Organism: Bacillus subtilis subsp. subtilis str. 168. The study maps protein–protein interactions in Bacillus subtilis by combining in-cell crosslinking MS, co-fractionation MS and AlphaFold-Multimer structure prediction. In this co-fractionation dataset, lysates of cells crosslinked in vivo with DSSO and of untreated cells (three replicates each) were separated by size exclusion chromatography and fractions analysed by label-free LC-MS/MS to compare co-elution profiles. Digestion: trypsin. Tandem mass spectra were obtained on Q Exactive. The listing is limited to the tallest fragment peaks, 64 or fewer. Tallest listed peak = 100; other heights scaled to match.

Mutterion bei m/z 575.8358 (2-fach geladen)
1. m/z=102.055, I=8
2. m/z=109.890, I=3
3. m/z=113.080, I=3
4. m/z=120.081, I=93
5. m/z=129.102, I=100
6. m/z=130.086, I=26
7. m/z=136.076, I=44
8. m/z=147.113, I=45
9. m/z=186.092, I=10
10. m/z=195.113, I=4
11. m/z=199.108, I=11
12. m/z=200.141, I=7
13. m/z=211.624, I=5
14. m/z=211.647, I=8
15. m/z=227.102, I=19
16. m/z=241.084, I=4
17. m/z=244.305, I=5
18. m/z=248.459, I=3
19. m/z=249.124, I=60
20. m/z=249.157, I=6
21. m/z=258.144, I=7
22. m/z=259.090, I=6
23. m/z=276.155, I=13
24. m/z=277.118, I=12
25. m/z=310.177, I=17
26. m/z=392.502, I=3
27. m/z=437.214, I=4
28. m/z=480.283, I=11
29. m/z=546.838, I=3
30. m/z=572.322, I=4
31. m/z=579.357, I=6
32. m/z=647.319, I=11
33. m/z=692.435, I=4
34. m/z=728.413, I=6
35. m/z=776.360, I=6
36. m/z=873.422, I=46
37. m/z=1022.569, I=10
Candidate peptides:
1. KAQMIVGLYK, 99%
Error: -0.8 ppm
Bond coverage: 8 of 9
Protein match: Ribonucleoside-diphosphate reductase subunit beta (nrdF, P50621)
Protein positions: 134-143
Stretches of unproven order: Q3-M4
Assigned peaks: [(129.102, "y1-18"), (130.086, "y1-17"), (136.076, "imm Y"), (147.113, "y1"), (200.141, "b2"), (310.177, "y2"), (480.283, "y4"), (572.322, "b5"), (579.357, "y5"), (692.435, "y6"), (728.413, "b7"), (1022.569, "y9")]